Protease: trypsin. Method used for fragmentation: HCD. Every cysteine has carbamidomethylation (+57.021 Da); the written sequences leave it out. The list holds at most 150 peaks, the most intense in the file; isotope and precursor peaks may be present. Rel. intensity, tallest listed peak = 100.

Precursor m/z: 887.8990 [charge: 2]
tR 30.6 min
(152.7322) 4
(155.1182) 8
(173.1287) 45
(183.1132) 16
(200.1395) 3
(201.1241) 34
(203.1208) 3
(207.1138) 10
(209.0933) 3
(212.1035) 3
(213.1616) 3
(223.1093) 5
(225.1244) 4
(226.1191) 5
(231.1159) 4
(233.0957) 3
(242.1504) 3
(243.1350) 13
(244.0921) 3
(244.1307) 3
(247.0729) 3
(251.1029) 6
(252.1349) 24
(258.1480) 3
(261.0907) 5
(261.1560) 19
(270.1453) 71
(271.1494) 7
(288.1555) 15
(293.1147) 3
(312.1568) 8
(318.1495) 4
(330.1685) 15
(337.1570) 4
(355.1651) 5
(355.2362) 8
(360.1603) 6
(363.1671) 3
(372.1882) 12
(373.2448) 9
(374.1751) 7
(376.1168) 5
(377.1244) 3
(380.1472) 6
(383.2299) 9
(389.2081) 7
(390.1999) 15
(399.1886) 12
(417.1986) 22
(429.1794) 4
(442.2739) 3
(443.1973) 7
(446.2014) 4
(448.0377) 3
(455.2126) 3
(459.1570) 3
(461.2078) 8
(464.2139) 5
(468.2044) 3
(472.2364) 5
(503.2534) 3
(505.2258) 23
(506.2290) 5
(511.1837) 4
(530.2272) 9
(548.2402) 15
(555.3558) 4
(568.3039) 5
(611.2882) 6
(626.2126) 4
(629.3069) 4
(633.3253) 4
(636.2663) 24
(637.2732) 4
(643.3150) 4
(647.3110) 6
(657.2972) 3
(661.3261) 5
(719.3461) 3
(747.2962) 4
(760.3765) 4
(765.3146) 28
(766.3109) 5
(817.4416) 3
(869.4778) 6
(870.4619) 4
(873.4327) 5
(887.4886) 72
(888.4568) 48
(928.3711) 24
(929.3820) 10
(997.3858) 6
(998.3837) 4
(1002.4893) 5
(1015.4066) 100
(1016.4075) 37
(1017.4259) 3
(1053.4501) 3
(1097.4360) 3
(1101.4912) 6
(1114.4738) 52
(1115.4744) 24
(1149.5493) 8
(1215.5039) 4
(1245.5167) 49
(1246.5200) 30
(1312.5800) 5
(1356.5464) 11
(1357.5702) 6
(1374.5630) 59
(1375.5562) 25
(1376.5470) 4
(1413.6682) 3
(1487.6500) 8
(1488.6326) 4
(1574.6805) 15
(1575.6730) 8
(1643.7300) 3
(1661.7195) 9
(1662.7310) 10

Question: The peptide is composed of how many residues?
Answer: 15 residues long.

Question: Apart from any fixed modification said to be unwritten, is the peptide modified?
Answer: Nope.

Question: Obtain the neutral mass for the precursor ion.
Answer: 1773.783 Da. Working: subtract the proton mass 1.00728 from the m/z, then multiply by 2.

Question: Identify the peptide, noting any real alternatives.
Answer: ISSIEMVSYEMDENK (confidence 99%)

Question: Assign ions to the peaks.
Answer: 261.16: y2 | 390.20: y3 | 505.23: y4 | 636.27: y5 | 765.31: y6 | 928.37: y7 | 1015.41: y8 | 1114.47: y9 | 1245.52: y10 | 1374.56: y11 | 1487.65: y12 | 1574.68: y13 | 1661.72: y14 | 201.12: b2 | 288.16: b3 | 661.33: b6 | 244.13: y2-NH3 | 372.19: y3-H2O | 747.30: y6-H2O | 997.39: y8-H2O | 1097.44: y9-NH3 | 1356.55: y11-H2O | 183.11: b2-H2O | 270.15: b3-H2O | 383.23: b4-H2O | 643.32: b6-H2O | 173.13: a2 | 633.33: a6 | 203.12: int MV-CO | 223.11: int SY-CO | 225.12: int IE-H2O | 231.12: int MV | 233.10: int EM-CO | 243.14: int IE | 244.09: int EN | 251.10: int SY | 261.09: int EM | 293.11: int YE | 312.16: int SIE-H2O | 318.15: int MVS | 330.17: int SIE | 360.16: int EMV | 374.18: int IEM | 376.12: int EMD | 380.15: int SYE | 417.20: int SSIE | 461.21: int SIEM | 511.18: int SYEM | 271.15: b3-H2O isotope | 506.23: y4 isotope | 637.27: y5 isotope | 766.31: y6 isotope | 929.38: y7 isotope | 998.38: y8-H2O isotope | 1016.41: y8 isotope | 1115.47: y9 isotope | 1246.52: y10 isotope | 1375.56: y11 isotope | 1575.67: y13 isotope | 1662.73: y14 isotope